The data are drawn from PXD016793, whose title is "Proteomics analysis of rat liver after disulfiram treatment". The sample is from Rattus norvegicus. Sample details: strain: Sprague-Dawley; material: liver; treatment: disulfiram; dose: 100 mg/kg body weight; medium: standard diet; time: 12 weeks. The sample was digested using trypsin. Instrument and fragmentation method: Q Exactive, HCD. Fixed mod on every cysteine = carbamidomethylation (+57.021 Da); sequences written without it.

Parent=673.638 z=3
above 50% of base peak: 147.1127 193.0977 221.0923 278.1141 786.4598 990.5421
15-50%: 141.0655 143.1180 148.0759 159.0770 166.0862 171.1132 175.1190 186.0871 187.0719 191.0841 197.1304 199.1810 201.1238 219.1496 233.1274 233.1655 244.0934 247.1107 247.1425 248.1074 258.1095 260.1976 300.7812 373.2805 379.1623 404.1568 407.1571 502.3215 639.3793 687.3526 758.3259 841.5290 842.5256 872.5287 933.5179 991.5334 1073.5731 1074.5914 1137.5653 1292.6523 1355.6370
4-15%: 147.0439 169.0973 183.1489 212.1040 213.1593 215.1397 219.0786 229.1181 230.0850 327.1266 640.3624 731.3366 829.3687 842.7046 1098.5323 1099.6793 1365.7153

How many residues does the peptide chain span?
The peptide has 18 residues.

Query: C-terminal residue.
Lysine (K)

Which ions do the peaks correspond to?
y1 +K: 147.1127
y2 +L: 260.1976
y3 +L: 373.2805
y4 +E: 502.3215
y5 +H: 639.3793
y6 +F: 786.4598
y7 +F: 933.5179
y8 +G: 990.5421
y9 +M[+15.9949]: 1137.5653
y11 +SM: 1355.6370
b2 +YG: 221.0923
b3 +G: 278.1141
b4 +E: 407.1571
y9-CH4SO: 1073.5731
a2: 193.0977
a4: 379.1623
int(GGE): 244.0934
int(EGA): 258.1095

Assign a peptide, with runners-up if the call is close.
YGGEGAESMM[+15.9949]GFFHELLK, probable; or YGGEGAESM[+15.9949]MGFFHELLK, unlikely

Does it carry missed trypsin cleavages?
The peptide contains none.

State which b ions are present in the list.
b2, b3 and b4.

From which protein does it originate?
2-oxoadipate dehydrogenase complex component E1 (Dhtkd1, Q4KLP0), residues 190 to 207.